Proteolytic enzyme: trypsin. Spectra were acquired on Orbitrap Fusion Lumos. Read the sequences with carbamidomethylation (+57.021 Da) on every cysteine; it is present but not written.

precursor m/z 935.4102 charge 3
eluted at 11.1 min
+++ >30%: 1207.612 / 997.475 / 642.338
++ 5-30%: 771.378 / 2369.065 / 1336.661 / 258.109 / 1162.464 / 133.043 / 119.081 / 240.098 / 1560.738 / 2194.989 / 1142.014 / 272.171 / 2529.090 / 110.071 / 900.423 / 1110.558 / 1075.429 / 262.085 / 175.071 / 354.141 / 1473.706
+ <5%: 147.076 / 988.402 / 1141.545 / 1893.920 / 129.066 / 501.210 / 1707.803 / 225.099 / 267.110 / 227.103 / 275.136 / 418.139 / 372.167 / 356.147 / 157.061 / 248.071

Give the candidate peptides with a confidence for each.
SSTCSSGEDSVFSHEPLPEEPCLPR, 0.99

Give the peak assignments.
y2 (272.171) | y5 (642.338) | y6 (771.378) | y7 (900.423) | y8 (997.475) | y9 (1110.558) | y10 (1207.612) | y11 (1336.661) | y12 (1473.706) | y13 (1560.738) | y14 (1707.803) | y16 (1893.920) | y19 (2194.989) | y21 (2369.065) | y22 (2529.090) | b2 (175.071) | b2-18 (157.061) | b3-18 (258.109) | b4-18 (418.139) | a2 (147.076) | int SH (225.099) | int EP (227.103) | int CS (248.071) | int TC (262.085) | int HE (267.110) | int SHE (354.141) | int PEE (356.147) | int FSH (372.167) | int FSHE (501.210) | imm H (110.071) | imm C(cam) (133.043)

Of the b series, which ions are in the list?
b2.

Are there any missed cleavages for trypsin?
None present.

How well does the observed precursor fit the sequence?
m/z calculated: 935.4095. Resulting error: +0.8 ppm.

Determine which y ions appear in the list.
y2, y5, y6, y7, y8, y9, y10, y11, y12, y13, y14, y16, y19, y21 and y22.